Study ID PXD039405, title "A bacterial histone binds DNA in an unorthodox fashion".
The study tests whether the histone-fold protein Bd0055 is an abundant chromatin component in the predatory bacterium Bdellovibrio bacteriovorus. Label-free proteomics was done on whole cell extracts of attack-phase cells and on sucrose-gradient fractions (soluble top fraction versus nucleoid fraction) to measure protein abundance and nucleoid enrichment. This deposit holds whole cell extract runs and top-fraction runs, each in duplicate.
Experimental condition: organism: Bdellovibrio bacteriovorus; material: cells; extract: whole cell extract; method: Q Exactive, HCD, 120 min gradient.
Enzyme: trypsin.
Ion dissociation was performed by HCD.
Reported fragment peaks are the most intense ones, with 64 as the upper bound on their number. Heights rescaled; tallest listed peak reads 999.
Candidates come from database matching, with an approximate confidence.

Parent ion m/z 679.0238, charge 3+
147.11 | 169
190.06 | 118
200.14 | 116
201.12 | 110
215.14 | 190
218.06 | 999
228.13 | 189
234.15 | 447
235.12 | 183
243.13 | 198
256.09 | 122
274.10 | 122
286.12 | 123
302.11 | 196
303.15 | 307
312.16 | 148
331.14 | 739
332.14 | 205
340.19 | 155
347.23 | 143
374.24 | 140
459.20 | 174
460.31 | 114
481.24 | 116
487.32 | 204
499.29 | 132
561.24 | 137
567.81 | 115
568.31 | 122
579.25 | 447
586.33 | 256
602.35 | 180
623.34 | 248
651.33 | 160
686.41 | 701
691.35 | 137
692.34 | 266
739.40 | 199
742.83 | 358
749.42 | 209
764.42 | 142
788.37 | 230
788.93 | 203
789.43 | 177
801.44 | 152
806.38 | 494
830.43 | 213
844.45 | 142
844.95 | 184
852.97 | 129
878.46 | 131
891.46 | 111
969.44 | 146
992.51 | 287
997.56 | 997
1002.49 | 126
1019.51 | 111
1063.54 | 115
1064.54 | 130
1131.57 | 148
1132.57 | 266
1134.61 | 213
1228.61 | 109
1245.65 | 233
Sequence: C[+57.0215]GIQVTELHPVDPELISK, probability 99%
Elemental formula: C89H147N23O29S
Calculated mass: 2034.0456 Da
Mass error: +2.0 ppm
Intensity explained: 56%
Cleavages seen: 13 of 17
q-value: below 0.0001
Protein's organism: Bdellovibrio bacteriovorus
Precursor neutral mass: 2034.050 Da
What each peak is: {"147.11": "y1", "190.06": "a2", "200.14": "QV-CO internal", "201.12": "VT internal", "215.14": "EL-CO internal", "218.06": "b2", "228.13": "QV internal", "234.15": "y2", "243.13": "EL internal", "303.15": "a3", "312.16": "PVD internal", "331.14": "b3", "340.19": "PEL internal", "347.23": "y3", "459.20": "b4", "460.31": "y4", "481.24": "TELH internal", "499.29": "y9²⁺", "567.81": "y10²⁺", "568.31": "y10²⁺ 13C", "651.33": "PVDPEL internal", "686.41": "y6", "739.40": "y13²⁺", "788.37": "b7", "788.93": "y14²⁺", "801.44": "y7", "844.45": "y15-NH3²⁺", "844.95": "y15-NH3²⁺ 13C", "852.97": "y15²⁺", "997.56": "y9", "1134.61": "y10"}
Further peaks fit a co-eluting peptide: HPDTQLNYANEFDLNIK/3 at m/z 678.00, with b2 235.12, y3 374.24, y4 487.32, b5 579.25, y5 602.35, b6 692.34, y6 749.42, b7 806.38, y7 878.46, b8 969.44, y8 992.51, y9 1063.54